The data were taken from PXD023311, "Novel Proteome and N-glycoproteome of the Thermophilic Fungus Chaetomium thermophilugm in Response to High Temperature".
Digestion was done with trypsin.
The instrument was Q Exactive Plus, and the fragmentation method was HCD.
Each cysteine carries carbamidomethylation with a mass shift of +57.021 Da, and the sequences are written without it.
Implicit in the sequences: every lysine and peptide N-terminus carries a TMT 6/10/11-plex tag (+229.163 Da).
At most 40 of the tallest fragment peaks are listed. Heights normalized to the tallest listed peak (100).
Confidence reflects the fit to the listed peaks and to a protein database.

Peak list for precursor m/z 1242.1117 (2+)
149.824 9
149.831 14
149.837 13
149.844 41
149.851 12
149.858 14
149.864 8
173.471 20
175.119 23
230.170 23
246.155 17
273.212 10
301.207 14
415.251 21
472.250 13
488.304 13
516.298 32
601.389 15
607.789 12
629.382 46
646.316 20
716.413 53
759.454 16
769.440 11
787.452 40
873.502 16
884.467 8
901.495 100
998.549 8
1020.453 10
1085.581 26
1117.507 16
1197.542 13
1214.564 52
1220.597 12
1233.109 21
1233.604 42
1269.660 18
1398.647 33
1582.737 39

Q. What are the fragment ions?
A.
- 175.119: y1
- 246.155: y2
- 472.250: y4
- 646.316: y6
- 1020.453: y10
- 1117.507: y11
- 1214.564: y12
- 607.789: y12++
- 1398.647: y14
- 1582.737: y16
- 301.207: b1
- 415.251: b2
- 516.298: b3
- 629.382: b4
- 716.413: b5
- 787.452: b6
- 901.495: b7
- 998.549: b8
- 1085.581: b9
- 1269.660: b11
- 1197.542: y12-NH3
- 769.440: b6-H2O
- 884.467: b7-NH3
- 273.212: a1
- 488.304: a3
- 601.389: a4
- 759.454: a6
- 873.502: a7
- 1233.109: precursor-H2O++
- 1233.604: precursor-NH3++
- 230.170: tag ion

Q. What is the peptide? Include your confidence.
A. ANTLSANPSPSPPGSTESSPEAR [very high]

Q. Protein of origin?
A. GPI-anchored cell surface glycoprotein (CTHT_0026630, G0S6L4, Chaetomium thermophilum), residues 843 to 865.

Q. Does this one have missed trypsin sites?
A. Zero.